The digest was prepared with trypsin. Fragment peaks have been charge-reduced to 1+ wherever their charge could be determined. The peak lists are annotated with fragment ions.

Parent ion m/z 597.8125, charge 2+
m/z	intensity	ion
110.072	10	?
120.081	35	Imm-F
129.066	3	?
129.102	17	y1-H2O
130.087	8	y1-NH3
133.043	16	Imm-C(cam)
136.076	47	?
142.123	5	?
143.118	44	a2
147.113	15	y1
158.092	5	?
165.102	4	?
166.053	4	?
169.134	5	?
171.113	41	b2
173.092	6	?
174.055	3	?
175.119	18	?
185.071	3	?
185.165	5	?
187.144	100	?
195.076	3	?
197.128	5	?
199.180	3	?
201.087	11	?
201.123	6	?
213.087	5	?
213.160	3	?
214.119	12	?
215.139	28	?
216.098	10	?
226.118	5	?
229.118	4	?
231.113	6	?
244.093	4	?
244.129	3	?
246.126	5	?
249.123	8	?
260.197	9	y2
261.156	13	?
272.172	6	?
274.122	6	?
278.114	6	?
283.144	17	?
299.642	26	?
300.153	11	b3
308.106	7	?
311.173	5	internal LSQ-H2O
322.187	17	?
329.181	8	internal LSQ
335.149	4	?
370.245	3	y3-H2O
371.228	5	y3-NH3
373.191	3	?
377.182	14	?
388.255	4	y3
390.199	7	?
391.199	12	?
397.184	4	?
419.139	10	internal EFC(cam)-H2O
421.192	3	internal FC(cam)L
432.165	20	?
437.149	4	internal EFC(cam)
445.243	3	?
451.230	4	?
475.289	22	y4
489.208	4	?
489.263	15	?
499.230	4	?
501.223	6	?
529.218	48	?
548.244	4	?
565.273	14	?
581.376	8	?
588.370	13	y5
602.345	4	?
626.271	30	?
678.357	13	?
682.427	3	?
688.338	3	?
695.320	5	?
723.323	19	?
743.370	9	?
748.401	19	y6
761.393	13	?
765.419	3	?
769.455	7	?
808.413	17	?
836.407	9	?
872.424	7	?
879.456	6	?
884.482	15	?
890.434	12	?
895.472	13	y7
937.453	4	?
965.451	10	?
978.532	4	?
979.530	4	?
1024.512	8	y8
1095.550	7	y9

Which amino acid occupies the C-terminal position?
Lysine, written K.

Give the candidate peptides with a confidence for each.
VAEFC(cam)LSQIK - high, 99%

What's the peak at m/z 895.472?
m/z 895.472 is assigned as y7, that is, the last 7 residues (FCLSQIK), charge 1+.

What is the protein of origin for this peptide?
RRP12-like protein (LOC118274901, A0A9R0EWI9, Spodoptera frugiperda), residues 311 to 320 (other genes whose proteins hold it: 1).

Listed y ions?
y1, y2, y3, y4, y5, y6, y7, y8 and y9.

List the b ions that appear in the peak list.
b2 and b3.